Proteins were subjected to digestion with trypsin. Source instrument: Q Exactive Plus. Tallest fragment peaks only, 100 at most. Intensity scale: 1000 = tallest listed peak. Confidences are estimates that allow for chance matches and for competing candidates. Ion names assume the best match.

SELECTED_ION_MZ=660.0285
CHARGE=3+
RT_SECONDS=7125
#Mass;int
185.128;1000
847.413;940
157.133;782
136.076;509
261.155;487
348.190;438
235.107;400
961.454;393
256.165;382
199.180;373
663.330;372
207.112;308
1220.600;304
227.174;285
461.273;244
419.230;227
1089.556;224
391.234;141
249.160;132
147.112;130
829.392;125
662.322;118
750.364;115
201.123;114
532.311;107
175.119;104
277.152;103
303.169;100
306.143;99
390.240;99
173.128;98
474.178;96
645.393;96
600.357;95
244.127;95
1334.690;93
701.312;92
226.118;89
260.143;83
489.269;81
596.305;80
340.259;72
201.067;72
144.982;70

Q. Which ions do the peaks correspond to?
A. {"147.112": "y1", "261.155": "y2", "489.269": "y4", "663.330": "y6", "750.364": "y7", "847.413": "y8", "961.454": "y9", "1089.556": "y10", "1220.600": "y11", "185.128": "b2", "256.165": "b3", "419.230": "b4", "532.311": "b5", "645.393": "b6", "244.127": "y2-NH3", "157.133": "a2", "391.234": "a4", "199.180": "int(LL-CO)", "207.112": "int(AY-CO)", "227.174": "int(LL)", "235.107": "int(AY)", "249.160": "int(YL-CO)", "260.143": "int(MK)", "277.152": "int(YL)", "306.143": "int(AAY)", "340.259": "int(LLL)", "348.190": "int(AYL)", "390.240": "int(YLL)", "461.273": "int(AYLL)", "474.178": "int(PSSSD)", "136.076": "immonium Y"}

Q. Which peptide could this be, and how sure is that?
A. LAAYLLLMKNPSSSDINK, confident